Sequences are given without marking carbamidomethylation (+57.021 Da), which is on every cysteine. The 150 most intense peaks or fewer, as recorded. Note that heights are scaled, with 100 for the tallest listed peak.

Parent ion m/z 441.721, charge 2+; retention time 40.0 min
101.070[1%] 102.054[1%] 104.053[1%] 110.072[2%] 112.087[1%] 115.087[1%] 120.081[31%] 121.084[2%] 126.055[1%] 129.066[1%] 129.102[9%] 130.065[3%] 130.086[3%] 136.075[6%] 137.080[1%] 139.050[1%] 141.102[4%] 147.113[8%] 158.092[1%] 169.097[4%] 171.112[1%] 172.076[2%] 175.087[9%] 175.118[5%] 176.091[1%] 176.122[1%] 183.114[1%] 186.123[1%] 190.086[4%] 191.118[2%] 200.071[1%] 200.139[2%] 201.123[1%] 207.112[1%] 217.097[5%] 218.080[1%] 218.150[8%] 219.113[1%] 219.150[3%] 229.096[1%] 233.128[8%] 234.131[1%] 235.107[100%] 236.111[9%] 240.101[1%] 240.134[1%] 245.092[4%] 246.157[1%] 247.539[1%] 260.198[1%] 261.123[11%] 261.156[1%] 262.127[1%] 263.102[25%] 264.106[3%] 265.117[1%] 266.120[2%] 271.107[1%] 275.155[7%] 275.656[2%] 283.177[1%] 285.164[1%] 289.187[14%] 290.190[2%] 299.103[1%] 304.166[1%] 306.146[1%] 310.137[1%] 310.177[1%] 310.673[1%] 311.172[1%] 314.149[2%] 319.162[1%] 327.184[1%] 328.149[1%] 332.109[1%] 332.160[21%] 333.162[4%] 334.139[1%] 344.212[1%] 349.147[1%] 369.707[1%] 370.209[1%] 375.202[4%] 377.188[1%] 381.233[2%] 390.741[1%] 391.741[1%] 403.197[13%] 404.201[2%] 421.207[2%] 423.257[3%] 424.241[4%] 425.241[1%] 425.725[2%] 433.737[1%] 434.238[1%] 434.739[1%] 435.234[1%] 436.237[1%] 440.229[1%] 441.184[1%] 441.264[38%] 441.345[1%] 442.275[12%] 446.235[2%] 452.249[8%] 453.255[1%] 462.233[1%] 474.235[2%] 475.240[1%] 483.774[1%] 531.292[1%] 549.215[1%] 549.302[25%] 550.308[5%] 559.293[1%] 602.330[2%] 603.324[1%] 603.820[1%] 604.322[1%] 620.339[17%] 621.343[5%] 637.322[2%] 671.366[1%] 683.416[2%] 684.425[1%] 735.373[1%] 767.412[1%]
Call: DFAPYAAK
ID confidence: secure
Theoretical neutral mass: 881.4283 Da
Cleavages seen: 7 of 7
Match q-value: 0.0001
Protein match: ABC-type transporter, periplasmic component: HAAT family (Rmet_1862, Q1LM85)
Position in protein: 220-227
Species: Cupriavidus metallidurans
Order not shown by the fragments: none
Fragment matches:
- F immonium, 120.081
- F immonium iso1, 121.084
- y1-H2O, 129.102
- y1-NH3, 130.086
- Y immonium, 136.075
- Y immonium iso1, 137.080
- int. AP-CO, 141.102
- y1, 147.113
- int. AP, 169.097
- int. FA-CO, 191.118
- y2-H2O, 200.139
- y2-NH3, 201.123
- y2, 218.150
- int. FA, 219.113
- int. PY-CO, 233.128
- int. PY-CO iso1, 234.131
- a2, 235.107
- a2 iso1, 236.111
- b2-H2O, 245.092
- int. PY, 261.123
- int. PY iso1, 262.127
- b2, 263.102
- b2 iso1, 264.106
- y5 2+, 275.155
- y5 2+ iso1, 275.656
- y3, 289.187
- y3 iso1, 290.190
- a3, 306.146
- y6 2+, 310.673
- y6 2+ iso1, 311.172
- int. APY, 332.160
- int. APY iso1, 333.162
- b3, 334.139
- int. APYA, 403.197
- int. APYA iso1, 404.201
- y4-H2O, 434.238
- y4, 452.249
- y4 iso1, 453.255
- y5, 549.302
- y5 iso1, 550.308
- y6, 620.339
- y6 iso1, 621.343
- y7, 767.412

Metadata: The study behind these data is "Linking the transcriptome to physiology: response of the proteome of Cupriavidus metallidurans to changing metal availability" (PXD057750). Source species: Cupriavidus metallidurans CH34. Conditions of this sample: medium: Tris-buffered mineral salt medium with sodium gluconate. Digestion of the proteins employed trypsin. Which instrument and fragmentation? Orbitrap Exploris 480 and HCD.